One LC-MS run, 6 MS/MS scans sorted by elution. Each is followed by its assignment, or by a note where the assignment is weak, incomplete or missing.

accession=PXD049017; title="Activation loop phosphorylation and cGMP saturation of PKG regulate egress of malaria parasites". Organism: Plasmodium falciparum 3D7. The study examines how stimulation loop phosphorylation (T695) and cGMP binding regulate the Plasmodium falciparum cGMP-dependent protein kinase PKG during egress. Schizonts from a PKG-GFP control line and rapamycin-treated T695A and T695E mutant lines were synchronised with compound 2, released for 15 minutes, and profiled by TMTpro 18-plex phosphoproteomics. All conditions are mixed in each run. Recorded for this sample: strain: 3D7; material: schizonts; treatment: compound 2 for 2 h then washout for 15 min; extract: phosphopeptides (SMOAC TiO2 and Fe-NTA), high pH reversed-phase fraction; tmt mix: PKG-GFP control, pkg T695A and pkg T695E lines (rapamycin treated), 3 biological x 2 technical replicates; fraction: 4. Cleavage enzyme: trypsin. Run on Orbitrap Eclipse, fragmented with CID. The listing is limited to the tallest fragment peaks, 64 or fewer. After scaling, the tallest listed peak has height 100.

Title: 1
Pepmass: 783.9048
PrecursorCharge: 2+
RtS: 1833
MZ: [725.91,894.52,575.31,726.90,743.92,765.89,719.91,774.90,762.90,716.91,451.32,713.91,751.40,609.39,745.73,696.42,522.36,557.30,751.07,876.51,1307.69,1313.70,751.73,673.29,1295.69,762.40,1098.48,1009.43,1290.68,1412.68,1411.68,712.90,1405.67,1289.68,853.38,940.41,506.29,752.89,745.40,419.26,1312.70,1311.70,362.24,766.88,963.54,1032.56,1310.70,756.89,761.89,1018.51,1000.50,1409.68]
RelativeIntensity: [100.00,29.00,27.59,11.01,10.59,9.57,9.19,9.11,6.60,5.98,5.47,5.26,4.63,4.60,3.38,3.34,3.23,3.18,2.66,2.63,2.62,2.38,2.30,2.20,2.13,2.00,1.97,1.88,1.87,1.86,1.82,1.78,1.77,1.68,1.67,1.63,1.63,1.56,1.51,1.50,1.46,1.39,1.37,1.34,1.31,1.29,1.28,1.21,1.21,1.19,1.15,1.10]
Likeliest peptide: (+304.21)-NSS(+79.97)NLSEK(+304.21), 0.95
Labelled peaks: y(1) (451.32), y(5) (894.52), b(1) (419.26), b(2) (506.29), b(3) (673.29), y(5)-H2O (876.51), y(6)-H3PO4 (963.54), b(3)-H3PO4 (575.31), b(7)-H3PO4 (1018.51), b(7)-H2O (1098.48), parent-H2O 2+ (774.90)

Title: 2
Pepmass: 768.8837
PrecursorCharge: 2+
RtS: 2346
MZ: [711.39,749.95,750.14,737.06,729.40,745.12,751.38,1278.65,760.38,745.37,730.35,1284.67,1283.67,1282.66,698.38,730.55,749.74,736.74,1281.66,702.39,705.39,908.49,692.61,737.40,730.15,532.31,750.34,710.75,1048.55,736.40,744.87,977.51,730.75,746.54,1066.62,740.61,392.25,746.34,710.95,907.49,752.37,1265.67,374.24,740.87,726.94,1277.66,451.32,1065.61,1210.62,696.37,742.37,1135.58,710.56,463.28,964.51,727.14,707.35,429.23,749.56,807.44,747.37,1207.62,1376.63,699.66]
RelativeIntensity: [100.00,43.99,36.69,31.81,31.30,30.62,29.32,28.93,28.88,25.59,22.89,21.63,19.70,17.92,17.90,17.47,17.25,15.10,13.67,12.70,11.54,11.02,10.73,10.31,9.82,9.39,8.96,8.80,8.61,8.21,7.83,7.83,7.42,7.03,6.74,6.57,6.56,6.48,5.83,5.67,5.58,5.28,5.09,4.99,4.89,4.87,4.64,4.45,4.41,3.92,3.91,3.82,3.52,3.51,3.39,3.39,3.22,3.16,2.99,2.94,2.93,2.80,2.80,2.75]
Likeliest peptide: (+304.21)-SAS(+79.97)TASTASTLR, 0.90
Labelled peaks: y(9) (907.49), b(1) (392.25), b(2) (463.28), b(3)-H3PO4 (532.31), parent-NH3 2+ (760.38)

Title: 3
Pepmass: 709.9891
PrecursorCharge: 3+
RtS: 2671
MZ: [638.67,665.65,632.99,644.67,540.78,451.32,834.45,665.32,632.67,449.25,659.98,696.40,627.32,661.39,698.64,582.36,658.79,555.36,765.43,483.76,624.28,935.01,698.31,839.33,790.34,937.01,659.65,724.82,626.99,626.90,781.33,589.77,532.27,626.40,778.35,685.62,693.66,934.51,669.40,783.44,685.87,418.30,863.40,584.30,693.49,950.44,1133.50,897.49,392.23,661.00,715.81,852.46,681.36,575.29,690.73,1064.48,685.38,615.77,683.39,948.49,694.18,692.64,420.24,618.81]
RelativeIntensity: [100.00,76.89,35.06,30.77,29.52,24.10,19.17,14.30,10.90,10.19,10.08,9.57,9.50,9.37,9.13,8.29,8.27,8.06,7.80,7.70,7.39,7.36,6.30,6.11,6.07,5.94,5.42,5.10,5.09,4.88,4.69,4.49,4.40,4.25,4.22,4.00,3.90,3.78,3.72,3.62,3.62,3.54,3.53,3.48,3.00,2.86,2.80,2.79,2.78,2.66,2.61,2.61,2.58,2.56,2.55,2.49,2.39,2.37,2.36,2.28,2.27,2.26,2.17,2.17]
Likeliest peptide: (+304.21)-LHNNNS(+79.97)NSS(+79.97)NMK(+304.21), 0.99
Labelled peaks: y(1) (451.32), y(2) (582.36), y(3) (696.40), y(4) (863.40), y(5) (950.44), b(1) (418.30), b(2) (555.36), b(3) (669.40), b(4) (783.44), b(4) 2+ (392.23), b(5) (897.49), b(5) 2+ (449.25), b(6) (1064.48), b(7) 2+ (589.77), b(11) 2+ (839.33), y(5)-H3PO4 (852.46), y(7)-H3PO4 (1133.50), b(4)-H2O (765.43), b(6)-H3PO4 2+ (483.76), b(7)-H3PO4 2+ (540.78), b(8)-H3PO4 2+ (584.30), b(8)-H2O 2+ (624.28), b(10)-H3PO4 2+ (724.82), b(11)-H3PO4 2+ (790.34)

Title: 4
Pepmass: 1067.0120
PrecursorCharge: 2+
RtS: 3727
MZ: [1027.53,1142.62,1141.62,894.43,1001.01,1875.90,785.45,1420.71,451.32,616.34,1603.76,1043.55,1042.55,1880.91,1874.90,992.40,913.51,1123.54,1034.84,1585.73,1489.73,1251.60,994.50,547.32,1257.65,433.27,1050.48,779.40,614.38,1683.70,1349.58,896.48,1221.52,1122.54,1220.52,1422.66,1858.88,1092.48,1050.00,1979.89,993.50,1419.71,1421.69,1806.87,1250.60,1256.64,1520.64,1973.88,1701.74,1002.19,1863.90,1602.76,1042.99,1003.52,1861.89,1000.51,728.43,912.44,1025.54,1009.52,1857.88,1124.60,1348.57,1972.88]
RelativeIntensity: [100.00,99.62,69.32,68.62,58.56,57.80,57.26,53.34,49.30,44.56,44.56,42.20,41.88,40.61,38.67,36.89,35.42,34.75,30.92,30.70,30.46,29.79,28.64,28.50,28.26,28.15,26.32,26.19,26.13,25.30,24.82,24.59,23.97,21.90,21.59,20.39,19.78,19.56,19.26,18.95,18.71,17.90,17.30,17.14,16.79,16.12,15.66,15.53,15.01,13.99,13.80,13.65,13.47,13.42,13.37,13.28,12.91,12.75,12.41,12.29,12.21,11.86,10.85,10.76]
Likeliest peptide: (+304.21)-QNS(+79.97)YDVEQGNYK(+304.21), 0.99
Labelled peaks: y(1) (451.32), y(2) (614.38), y(3) (728.43), y(4) (785.45), y(5) (913.51), y(6) (1042.55), y(7) (1141.62), y(8) (1256.64), y(9) (1419.71), b(1) (433.27), b(2) (547.32), b(5) (992.40), b(7) (1220.52), b(8) (1348.57), y(5)-NH3 (896.48), y(7)-NH3 (1124.60), b(3)-H3PO4 (616.34), b(4)-H3PO4 (779.40), b(5)-H3PO4 (894.43), b(6)-H3PO4 (993.50), b(7)-H3PO4 (1122.54), b(8)-H3PO4 (1250.60), y(6) M+1 (1043.55), b(7) M+1 (1221.52)

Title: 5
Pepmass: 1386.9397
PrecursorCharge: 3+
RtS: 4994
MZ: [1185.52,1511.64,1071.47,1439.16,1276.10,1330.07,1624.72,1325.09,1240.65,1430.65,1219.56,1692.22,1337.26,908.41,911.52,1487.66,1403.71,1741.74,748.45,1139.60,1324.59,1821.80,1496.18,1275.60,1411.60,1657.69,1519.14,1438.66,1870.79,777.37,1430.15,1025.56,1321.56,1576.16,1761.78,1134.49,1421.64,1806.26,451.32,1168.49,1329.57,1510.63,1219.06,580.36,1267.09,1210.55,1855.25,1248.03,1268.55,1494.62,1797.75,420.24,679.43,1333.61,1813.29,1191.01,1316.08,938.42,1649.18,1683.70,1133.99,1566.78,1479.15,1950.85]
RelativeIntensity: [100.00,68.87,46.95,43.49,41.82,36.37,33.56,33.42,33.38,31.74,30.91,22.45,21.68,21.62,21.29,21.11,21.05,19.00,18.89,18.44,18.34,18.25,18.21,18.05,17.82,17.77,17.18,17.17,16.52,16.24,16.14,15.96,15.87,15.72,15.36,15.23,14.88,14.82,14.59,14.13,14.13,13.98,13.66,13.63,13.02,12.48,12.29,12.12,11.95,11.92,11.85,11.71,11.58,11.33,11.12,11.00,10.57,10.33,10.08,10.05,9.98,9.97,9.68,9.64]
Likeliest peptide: (+304.21)-DNENMYNPNDIHNNNYNNYYTNNYS(+79.97)VEK(+304.21), 0.99
Labelled peaks: y(1) (451.32), y(2) (580.36), y(3) (679.43), y(18) 2+ (1324.59), y(21) 2+ (1487.66), b(1) (420.24), b(4) (777.37), b(5) (908.41), b(6) (1071.47), b(7) (1185.52), b(10) (1511.64), b(11) (1624.72), b(12) (1761.78), b(13) 2+ (938.42), b(16) 2+ (1133.99), b(17) 2+ (1191.01), b(18) 2+ (1248.03), b(19) 2+ (1329.57), y(4)-H3PO4 (748.45), y(5)-H3PO4 (911.52), y(6)-H3PO4 (1025.56), y(7)-H3PO4 (1139.60), y(7)-H2O (1219.56), y(8)-H3PO4 (1240.65), y(9)-H3PO4 (1403.71), y(10)-H3PO4 (1566.78), y(17)-H3PO4 2+ (1219.06), y(18)-H3PO4 2+ (1275.60), y(18)-NH3 2+ (1316.08), y(21)-H3PO4 2+ (1438.66), b(7)-NH3 (1168.49), b(10)-NH3 (1494.62), b(16) 2+ M+1 (1134.49), y(18)-H3PO4 2+ M+1 (1276.10), y(18) 2+ M+1 (1325.09), b(19) 2+ M+1 (1330.07), y(21)-H3PO4 2+ M+1 (1439.16)

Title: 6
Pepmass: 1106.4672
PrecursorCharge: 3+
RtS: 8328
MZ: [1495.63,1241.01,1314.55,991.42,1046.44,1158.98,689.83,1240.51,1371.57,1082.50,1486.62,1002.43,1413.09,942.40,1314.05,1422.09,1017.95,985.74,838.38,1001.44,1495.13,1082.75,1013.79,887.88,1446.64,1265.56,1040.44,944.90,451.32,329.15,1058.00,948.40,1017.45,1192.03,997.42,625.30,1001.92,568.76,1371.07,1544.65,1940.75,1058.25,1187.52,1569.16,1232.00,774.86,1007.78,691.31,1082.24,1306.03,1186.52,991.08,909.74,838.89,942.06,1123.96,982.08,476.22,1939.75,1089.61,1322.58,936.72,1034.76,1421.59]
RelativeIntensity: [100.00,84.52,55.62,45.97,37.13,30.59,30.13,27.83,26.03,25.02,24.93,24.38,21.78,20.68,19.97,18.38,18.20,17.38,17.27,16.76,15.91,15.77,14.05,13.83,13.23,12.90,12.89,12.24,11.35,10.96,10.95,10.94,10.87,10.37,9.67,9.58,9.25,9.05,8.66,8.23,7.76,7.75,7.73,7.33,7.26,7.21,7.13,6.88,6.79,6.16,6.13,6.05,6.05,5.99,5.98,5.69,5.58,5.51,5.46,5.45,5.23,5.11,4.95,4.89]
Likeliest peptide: (+304.21)-SRNDEDDLES(+79.97)TQNNENAYFNTFFY, 0.65; (+304.21)-SRNDEDDLEST(+79.97)QNNENAYFNTFFY, 0.35
These differ only in where the modification sits.
Labelled peaks under the best match: y(2) (329.15), y(3) (476.22), y(5) (691.31), y(6) (838.38), y(7) (1001.44), y(9) (1186.52), y(15) (1939.75), b(7) 2+ (568.76), b(8) 2+ (625.30), b(9) 2+ (689.83), b(12) 2+ (887.88), b(13) 2+ (944.90), b(14) 2+ (1001.92), b(17) 2+ (1158.98), b(18) 2+ (1240.51), b(19) 2+ (1314.05), b(20) 2+ (1371.07), b(21) 2+ (1421.59), b(22) 2+ (1495.13), b(11)-H3PO4 2+ (774.86), b(12)-H3PO4 2+ (838.89), b(15)-H3PO4 2+ (1017.45), b(18)-NH3 2+ (1232.00), b(21)-NH3 2+ (1413.09), b(22)-NH3 2+ (1486.62), b(15)-H3PO4 2+ M+1 (1017.95), y(9) M+1 (1187.52), b(19) 2+ M+1 (1314.55), b(20) 2+ M+1 (1371.57), y(15) M+1 (1940.75)